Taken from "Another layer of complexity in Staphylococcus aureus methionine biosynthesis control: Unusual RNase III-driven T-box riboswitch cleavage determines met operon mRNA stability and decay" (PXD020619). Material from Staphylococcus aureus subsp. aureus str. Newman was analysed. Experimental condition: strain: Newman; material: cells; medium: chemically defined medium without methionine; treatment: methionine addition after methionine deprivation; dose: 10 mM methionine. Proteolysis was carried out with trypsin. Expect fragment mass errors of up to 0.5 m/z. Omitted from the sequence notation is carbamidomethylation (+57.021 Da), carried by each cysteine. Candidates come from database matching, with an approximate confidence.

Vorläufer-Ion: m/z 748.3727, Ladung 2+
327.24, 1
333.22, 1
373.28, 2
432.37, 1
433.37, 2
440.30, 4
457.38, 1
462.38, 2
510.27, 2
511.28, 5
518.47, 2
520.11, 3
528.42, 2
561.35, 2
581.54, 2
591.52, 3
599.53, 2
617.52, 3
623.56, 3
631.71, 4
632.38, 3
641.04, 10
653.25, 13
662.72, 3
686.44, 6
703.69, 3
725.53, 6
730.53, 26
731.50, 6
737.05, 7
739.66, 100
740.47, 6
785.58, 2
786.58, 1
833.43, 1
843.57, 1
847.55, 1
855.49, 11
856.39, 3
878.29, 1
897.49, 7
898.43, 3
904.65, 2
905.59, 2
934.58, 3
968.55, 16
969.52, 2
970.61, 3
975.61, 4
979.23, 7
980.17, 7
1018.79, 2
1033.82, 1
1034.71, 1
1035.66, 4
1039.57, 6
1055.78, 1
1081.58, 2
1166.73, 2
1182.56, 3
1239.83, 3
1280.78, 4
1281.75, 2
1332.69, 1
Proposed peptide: QQSLAITHCYFK
Confidence: secure
Mods: only the fixed ones
Calculated mass: 1494.7289 Da
Matched intensity: 44%
Bond coverage: 3 of 11
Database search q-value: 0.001
Protein: Carboxylic ester hydrolase (NWMN_2350, A0A0H3KAD5)
Position in protein: 339-350
Neutral mass: 1494.731 Da
Peak annotations:
327.24, 1 b3-NH3
333.22, 1 n/a
373.28, 2 n/a
432.37, 1 n/a
433.37, 2 n/a
440.30, 4 n/a
457.38, 1 n/a
462.38, 2 n/a
510.27, 2 b5-H2O
511.28, 5 b5-NH3
518.47, 2 n/a
520.11, 3 n/a
528.42, 2 n/a
561.35, 2 n/a
581.54, 2 n/a
591.52, 3 n/a
599.53, 2 n/a
617.52, 3 n/a
623.56, 3 b6-H2O
631.71, 4 n/a
632.38, 3 n/a
641.04, 10 n/a
653.25, 13 n/a
662.72, 3 n/a
686.44, 6 n/a
703.69, 3 n/a
725.53, 6 b7-NH3
730.53, 26 n/a
731.50, 6 n/a
737.05, 7 n/a
739.66, 100 parent-H2O++
740.47, 6 n/a
785.58, 2 n/a
786.58, 1 n/a
833.43, 1 n/a
843.57, 1 n/a
847.55, 1 n/a
855.49, 11 y6
856.39, 3 y6 M+1
878.29, 1 n/a
897.49, 7 n/a
898.43, 3 n/a
904.65, 2 n/a
905.59, 2 n/a
934.58, 3 n/a
968.55, 16 y7
969.52, 2 y7 M+1
970.61, 3 n/a
975.61, 4 n/a
979.23, 7 n/a
980.17, 7 n/a
1018.79, 2 n/a
1033.82, 1 n/a
1034.71, 1 n/a
1035.66, 4 n/a
1039.57, 6 n/a
1055.78, 1 n/a
1081.58, 2 n/a
1166.73, 2 n/a
1182.56, 3 n/a
1239.83, 3 y10
1280.78, 4 n/a
1281.75, 2 n/a
1332.69, 1 n/a